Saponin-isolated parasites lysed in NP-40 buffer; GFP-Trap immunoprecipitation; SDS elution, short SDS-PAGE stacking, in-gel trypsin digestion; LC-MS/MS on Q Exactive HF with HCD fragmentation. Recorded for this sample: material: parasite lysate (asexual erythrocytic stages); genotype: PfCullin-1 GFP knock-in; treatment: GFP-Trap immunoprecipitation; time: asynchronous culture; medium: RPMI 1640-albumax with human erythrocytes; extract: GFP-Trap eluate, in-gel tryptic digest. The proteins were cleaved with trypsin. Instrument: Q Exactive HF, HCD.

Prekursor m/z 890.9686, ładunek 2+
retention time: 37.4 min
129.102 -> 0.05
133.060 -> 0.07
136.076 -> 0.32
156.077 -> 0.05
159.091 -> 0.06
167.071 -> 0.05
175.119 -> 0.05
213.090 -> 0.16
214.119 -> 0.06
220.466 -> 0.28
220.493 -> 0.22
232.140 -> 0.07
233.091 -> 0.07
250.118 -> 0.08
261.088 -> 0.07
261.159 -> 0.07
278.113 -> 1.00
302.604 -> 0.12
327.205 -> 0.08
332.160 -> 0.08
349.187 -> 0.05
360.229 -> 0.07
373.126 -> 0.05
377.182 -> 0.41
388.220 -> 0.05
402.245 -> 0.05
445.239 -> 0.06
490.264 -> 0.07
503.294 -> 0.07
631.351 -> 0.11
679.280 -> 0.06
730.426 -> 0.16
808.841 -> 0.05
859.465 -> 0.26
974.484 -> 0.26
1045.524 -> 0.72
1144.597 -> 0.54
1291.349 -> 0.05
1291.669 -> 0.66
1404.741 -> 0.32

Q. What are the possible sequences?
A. {"YNVLFVADEVQTGLGR": "99%"}

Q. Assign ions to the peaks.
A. 136.076 -> Y immonium | 175.119 -> y1 | 214.119 -> internal NV | 232.140 -> y2 | 250.118 -> a2 | 261.088 -> b2-NH3 | 261.159 -> internal LF | 278.113 -> b2 | 327.205 -> internal NVL | 349.187 -> a3 | 360.229 -> internal VLF | 377.182 -> b3 | 402.245 -> y4 | 490.264 -> b4 | 503.294 -> y5 | 631.351 -> y6 | 730.426 -> y7 | 859.465 -> y8 | 974.484 -> y9 | 1045.524 -> y10 | 1144.597 -> y11 | 1291.669 -> y12 | 1404.741 -> y13

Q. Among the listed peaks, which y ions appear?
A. y1, y2, y4, y5, y6, y7, y8, y9, y10, y11, y12 and y13.

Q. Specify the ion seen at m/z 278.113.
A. The peak at m/z 278.113 is b2: the first 2 residues (YN), charge 1+.

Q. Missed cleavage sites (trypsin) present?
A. None present.

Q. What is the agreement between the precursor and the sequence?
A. The calculated value is m/z 890.9651, and the resulting error is +4.0 ppm.